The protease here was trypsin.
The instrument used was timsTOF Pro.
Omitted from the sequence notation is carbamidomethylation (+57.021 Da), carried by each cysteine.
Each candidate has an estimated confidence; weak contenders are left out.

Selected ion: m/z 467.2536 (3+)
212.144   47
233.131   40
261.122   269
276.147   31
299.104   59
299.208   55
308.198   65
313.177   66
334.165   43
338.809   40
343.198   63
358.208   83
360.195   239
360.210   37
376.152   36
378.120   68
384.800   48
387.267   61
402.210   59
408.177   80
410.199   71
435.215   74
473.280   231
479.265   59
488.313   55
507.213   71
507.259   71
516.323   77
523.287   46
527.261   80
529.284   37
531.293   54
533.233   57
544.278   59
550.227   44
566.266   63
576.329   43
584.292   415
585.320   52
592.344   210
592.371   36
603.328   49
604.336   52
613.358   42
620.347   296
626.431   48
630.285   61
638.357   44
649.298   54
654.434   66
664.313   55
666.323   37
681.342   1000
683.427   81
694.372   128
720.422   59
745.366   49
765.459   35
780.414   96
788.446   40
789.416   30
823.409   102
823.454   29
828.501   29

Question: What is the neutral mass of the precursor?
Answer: First m/z − 1.00728, then × 3: 1398.739 Da.

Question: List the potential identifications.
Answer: {"PYVLFVPGGSAHR": "confident, 99%"}

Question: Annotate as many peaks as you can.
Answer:
527.261  y5
584.292  y6
681.342  y7
780.414  y8
261.122  b2
360.195  b3
473.280  b4
620.347  b5
664.313  y7-NH3
233.131  a2